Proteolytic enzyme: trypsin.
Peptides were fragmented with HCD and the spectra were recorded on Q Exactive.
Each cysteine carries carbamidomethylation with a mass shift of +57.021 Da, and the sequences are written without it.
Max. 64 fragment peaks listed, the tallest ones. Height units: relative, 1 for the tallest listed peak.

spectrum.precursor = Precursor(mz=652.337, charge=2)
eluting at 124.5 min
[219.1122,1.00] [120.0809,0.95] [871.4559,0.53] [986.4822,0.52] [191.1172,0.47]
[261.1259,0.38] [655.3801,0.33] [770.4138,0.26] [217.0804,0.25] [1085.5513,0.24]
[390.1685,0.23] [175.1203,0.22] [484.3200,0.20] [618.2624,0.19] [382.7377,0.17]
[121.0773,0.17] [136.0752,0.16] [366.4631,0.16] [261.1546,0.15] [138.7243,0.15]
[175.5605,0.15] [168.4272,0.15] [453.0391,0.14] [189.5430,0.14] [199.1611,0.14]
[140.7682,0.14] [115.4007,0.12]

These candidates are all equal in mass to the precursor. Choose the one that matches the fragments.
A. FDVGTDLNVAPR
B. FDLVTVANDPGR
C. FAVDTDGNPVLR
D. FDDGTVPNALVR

Pick C, FAVDTDGNPVLR.

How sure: near certain
Interpreted peaks: 219.1122 [b2], 120.0809 [imm F], 871.4559 [y8], 986.4822 [y9], 191.1172 [a2], 655.3801 [y6], 770.4138 [y7], 217.0804 [DT internal], 1085.5513 [y10], 175.1203 [y1], 484.3200 [y4]